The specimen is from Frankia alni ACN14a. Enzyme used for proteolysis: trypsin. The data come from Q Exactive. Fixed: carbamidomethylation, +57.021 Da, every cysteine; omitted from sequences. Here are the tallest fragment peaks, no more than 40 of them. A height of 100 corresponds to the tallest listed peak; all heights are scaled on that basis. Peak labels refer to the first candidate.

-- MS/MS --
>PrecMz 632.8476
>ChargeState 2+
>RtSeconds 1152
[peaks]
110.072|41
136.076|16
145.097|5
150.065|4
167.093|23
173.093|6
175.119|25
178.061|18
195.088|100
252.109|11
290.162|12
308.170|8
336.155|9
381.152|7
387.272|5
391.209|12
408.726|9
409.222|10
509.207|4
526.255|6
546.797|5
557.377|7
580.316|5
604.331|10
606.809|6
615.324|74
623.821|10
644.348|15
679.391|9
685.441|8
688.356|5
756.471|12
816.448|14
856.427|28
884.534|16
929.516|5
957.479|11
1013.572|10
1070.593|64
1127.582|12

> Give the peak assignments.
y1 +R 175.12
y3 +LV 387.27
y5 +AV 557.38
y6 +Q 685.44
y7 +A 756.47
y8 +Q 884.53
y9 +E 1013.57
y10 +G 1070.59
y11++ +H 604.33
b2 +GH 195.09
b3 +G 252.11
b4 +E 381.15
b5 +Q 509.21
a2 167.09
immonium H 110.07

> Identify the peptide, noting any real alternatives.
GHGEQAQAVLVR
Posterior probability: 90%
Other candidates: TAYLHVNYRK [5%]
The fragments do not clearly separate these candidates.
Probable co-eluting peptide: HGLTPDGQVGQR/2 at m/z 632.82, with b3 308.17, b4 409.22, y6 644.35, y8 856.43, y9 957.48, y11 1127.58